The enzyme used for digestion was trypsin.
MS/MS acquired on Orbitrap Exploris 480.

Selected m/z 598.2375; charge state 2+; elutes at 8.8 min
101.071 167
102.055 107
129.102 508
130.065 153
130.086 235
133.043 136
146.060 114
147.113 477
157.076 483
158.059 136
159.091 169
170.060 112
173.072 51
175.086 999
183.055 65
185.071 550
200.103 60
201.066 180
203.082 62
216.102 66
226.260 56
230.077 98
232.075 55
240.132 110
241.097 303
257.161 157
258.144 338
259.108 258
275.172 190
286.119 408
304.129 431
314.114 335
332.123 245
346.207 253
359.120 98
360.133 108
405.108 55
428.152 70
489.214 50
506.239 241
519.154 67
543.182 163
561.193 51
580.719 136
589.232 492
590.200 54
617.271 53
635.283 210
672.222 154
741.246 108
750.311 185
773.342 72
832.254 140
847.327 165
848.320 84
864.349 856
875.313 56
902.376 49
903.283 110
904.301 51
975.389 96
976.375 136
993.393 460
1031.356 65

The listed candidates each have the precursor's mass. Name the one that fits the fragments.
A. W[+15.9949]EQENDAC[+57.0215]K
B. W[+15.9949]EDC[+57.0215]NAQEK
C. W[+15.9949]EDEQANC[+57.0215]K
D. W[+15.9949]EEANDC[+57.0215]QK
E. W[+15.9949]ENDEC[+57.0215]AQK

(E)

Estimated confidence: very likely, 90%
Ion assignments: a1 (175.086); y7 (864.349); y1-H2O (129.102); precursor-H2O(2+) (589.232); y1 (147.113); y8 (993.393); a2 (304.129); y2-NH3 (258.144); b2-H2O (314.114); y3 (346.207); b2 (332.123); y4 (506.239); y1-NH3 (130.086); y5 (635.283); y2 (275.172); y6 (750.311); imm W (159.091); imm Q (101.071); y7-NH3 (847.327); b4-H2O (543.182); y2-H2O (257.161); b5-H2O (672.222); b6-H2O (832.254); imm C(cam) (133.043); y8-NH3 (976.375); b7-H2O (903.283); int. C[+57.0215]AQ (360.133); imm E (102.055); int. ND (230.077); int. END (359.120); y8-H2O (975.389); b3-H2O (428.152); int. NDEC[+57.0215] (519.154); b8-H2O (1031.356); int. AQ (200.103); int. DEC[+57.0215] (405.108); int. C[+57.0215]A (232.075); y5-H2O (617.271); b4 (561.193); y4-NH3 (489.214)